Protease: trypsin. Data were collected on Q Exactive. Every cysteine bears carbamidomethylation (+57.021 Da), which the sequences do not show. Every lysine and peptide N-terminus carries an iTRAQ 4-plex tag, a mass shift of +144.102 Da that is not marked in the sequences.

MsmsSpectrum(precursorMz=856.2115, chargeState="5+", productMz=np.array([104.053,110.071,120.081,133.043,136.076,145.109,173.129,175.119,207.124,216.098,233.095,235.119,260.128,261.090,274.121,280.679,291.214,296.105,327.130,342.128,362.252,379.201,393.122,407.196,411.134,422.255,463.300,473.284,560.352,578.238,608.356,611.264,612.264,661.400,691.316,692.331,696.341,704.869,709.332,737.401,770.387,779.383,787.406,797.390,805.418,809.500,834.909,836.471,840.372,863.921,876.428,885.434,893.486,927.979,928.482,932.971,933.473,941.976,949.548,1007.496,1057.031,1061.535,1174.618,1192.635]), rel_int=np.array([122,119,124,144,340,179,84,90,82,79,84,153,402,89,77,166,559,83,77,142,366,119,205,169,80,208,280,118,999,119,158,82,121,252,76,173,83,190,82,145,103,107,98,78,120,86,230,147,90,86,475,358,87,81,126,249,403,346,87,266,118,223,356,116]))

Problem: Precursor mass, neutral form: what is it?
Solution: The calculation (m/z − 1.00728) × 5 returns 4276.021 Da.

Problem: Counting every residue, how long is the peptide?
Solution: 35 amino acid residues.

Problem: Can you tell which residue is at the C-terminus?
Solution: K, that is, lysine.

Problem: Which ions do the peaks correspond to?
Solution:
291.21  y1
362.25  y2
463.30  y3
560.35  y4
280.68  y4²⁺
661.40  y5
893.49  y7
692.33  b6
805.42  b7
933.47  b8
1061.54  b9
1174.62  b10
704.87  b12²⁺
770.39  b13²⁺
834.91  b14²⁺
885.43  b15²⁺
941.98  b16²⁺
1007.50  b17²⁺
1057.03  b18²⁺
787.41  b7-H2O
876.43  b15-H2O²⁺
932.97  b16-H2O²⁺
207.12  internal PH-CO
216.10  internal QS
233.10  internal TM
235.12  internal PH
261.09  internal ME
274.12  internal LC
393.12  internal CYS-H2O
411.13  internal CYS
709.33  internal PHMETL
104.05  M immonium
110.07  H immonium
133.04  C(cam) immonium
136.08  Y immonium
145.11  cleaved tag

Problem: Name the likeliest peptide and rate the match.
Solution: SQSTGSLQQLPHMETLMVLCYSIMENTCTMTPTAK [0.99]

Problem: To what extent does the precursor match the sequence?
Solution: The error is -1.1 ppm relative to the theoretical m/z of 856.2125.